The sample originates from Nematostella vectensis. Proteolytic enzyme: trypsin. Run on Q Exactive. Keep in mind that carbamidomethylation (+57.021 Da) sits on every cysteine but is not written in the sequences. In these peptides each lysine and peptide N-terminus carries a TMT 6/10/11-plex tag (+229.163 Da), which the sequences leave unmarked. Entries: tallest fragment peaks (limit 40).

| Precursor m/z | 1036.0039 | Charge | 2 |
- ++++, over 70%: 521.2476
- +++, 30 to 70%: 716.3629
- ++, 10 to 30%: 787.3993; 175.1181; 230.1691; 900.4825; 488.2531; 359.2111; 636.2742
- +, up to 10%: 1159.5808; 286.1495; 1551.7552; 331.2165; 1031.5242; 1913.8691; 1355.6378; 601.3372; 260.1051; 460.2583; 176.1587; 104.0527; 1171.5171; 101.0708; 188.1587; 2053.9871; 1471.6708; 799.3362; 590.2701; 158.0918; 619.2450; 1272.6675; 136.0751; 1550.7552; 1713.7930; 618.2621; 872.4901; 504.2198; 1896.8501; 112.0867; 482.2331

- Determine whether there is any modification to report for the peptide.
  Yes, the peptide is modified: deamidation on N11.

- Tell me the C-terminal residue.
  Arginine (R).

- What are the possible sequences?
  1. EELDAIMQIYN[Deamidated]SMQR [0.99]

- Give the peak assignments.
  - immonium Q, 101.0708
- immonium M, 104.0527
- immonium R-NH3, 112.0867
- immonium Y, 136.0751
- y1-NH3, 158.0918
- y1, 175.1181
- cleaved tag, 230.1691
- MQ internal, 260.1051
- y2-NH3, 286.1495
- a1, 331.2165
- b1, 359.2111
- a2, 460.2583
- b2, 488.2531
- y4-NH3, 504.2198
- y4, 521.2476
- b3, 601.3372
- y5-H2O, 618.2621
- y5-NH3, 619.2450
- y5, 636.2742
- b4, 716.3629
- b5, 787.3993
- y6, 799.3362
- a6, 872.4901
- b6, 900.4825
- b7, 1031.5242
- b8, 1159.5808
- y9, 1171.5171
- b9, 1272.6675
- y11, 1355.6378
- b11, 1550.7552

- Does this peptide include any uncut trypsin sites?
  No.

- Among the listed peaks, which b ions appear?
  b1, b2, b3, b4, b5, b6, b7, b8, b9 and b11.

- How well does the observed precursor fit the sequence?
  -1.6 ppm, based on a calculated m/z of 1036.0055.